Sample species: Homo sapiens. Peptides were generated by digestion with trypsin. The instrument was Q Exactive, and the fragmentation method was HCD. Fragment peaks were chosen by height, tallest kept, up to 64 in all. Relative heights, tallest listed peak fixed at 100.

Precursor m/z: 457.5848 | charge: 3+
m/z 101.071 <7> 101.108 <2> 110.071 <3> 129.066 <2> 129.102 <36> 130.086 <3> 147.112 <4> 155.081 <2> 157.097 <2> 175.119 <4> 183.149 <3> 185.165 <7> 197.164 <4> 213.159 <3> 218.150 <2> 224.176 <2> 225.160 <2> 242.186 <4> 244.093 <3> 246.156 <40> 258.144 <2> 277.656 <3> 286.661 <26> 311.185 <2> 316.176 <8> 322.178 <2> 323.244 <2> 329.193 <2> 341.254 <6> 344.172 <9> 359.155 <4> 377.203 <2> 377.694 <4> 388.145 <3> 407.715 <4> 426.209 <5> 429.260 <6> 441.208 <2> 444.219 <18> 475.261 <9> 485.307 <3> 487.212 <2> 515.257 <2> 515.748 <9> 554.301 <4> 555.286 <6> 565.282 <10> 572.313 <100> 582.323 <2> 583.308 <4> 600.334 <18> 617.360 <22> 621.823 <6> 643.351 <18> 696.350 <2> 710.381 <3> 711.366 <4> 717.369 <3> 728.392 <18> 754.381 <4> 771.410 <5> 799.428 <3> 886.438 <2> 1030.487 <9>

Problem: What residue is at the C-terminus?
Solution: Lysine (K)

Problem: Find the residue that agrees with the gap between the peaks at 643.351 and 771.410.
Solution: Between the peaks lies a gap of 128.059, matching glutamine (Q), for which the residue mass is 128.059.

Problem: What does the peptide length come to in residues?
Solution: It has 13 residues.

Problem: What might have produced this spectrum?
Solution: KLVGSDQAPGRDK (99%)

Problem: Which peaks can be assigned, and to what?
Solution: 101.071 imm Q, 101.108 a1, 129.102 y1-18, 130.086 y1-17, 147.112 y1, 155.081 internal-PG, 157.097 internal-VG, 185.165 internal-LV-28, 213.159 internal-LV, 224.176 b2-18, 225.160 b2-17, 242.186 b2, 244.093 internal-DQ, 277.656 y5-18^2, 286.661 y5^2, 311.185 internal-PGR, 322.178 y6^2, 323.244 b3-18, 341.254 b3, 359.155 internal-VGSD, 377.203 y7-18^2, 377.694 y7-17^2, 388.145 internal-GSDQ, 426.209 internal-PGRD, 475.261 y4, 485.307 b5, 515.748 y10^2, 554.301 y5-18, 555.286 y5-17, 565.282 y11^2, 572.313 y5, 582.323 b6-18, 583.308 b6-17, 600.334 b6, 621.823 y12^2, 643.351 y6, 710.381 b7-18, 711.366 b7-17, 728.392 b7, 754.381 y7-17, 771.410 y7, 799.428 b8, 886.438 y8, 1030.487 y10